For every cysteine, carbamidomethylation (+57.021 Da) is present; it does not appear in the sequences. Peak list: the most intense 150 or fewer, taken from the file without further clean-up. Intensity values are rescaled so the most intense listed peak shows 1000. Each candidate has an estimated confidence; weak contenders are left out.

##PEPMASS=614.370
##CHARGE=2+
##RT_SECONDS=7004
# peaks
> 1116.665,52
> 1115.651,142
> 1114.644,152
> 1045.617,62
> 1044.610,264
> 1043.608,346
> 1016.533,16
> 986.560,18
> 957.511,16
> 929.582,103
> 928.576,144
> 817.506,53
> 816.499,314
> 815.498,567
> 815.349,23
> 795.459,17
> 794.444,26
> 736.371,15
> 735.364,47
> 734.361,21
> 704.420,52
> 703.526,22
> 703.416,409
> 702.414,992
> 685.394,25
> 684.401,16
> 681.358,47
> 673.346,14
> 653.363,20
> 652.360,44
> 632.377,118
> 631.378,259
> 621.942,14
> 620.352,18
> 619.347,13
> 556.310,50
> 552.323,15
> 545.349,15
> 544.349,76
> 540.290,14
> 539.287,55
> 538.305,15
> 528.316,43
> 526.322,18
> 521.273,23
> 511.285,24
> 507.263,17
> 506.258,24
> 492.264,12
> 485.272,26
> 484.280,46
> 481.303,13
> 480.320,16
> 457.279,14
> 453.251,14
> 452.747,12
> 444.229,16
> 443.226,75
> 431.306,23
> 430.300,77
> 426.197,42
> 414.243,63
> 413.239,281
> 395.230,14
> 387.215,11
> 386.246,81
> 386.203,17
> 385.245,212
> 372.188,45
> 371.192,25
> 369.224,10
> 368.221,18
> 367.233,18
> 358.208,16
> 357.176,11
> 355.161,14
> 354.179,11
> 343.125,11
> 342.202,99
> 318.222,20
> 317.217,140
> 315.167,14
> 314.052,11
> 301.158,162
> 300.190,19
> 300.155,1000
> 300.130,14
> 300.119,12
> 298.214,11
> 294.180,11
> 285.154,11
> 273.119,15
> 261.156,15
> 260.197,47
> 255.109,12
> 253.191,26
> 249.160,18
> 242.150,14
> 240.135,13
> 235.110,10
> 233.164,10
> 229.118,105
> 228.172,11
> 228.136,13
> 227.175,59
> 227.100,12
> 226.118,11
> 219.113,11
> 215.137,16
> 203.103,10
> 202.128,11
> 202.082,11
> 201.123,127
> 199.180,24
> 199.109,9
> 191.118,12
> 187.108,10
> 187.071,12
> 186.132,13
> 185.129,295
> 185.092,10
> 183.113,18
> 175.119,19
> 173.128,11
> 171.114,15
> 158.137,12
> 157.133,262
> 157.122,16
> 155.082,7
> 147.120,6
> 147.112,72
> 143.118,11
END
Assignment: IADLIASNLGIK (near certain, 99%)
PTMs: none
Molecular formula: C55H98N14O17
Monoisotopic mass: 1226.7234 Da
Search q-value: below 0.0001
Taxon: Bdellovibrio bacteriovorus
Residues the ladder does not order: none
Annotation:
143.118	internal-LG-CO
147.112	y1
157.133	a2
158.137	a2 isotope
171.114	internal-LG
185.129	b2
186.132	b2 isotope
187.071	internal-AD
199.180	internal-LI-CO
201.123	internal-DL-CO
202.082	internal-SN
202.128	internal-DL-CO isotope
227.175	internal-LI
228.136	internal-NL
229.118	internal-DL
255.109	internal-ASN-H2O
260.197	y2
273.119	internal-ASN
285.154	internal-NLG
298.214	internal-LIA
300.155	b3
300.190	y3-NH3
301.158	b3 isotope
315.167	internal-SNL
317.217	y3
318.222	y3 isotope
342.202	internal-DLI
372.188	internal-SNLG
385.245	a4
386.203	internal-IASN
386.246	a4 isotope
395.230	b4-H2O
413.239	b4
414.243	b4 isotope
430.300	y4
431.306	y4 isotope
526.322	b5
544.349	y5
545.349	y5 isotope
631.378	y6
632.377	y6 isotope
685.394	y7-NH3
702.414	y7
703.416	y7 isotope
704.420	y7 2nd isotope
815.498	y8
816.499	y8 isotope
817.506	y8 2nd isotope
928.576	y9
929.582	y9 isotope
1043.608	y10
1044.610	y10 isotope
1045.617	y10 2nd isotope
1114.644	y11
1115.651	y11 isotope

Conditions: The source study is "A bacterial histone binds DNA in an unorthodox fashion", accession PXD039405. Experimental condition: organism: Bdellovibrio bacteriovorus; material: cells; extract: whole cell extract; method: Q Exactive, HCD, 120 min gradient. Enzyme used for proteolysis: trypsin. Fragmentation mode: HCD.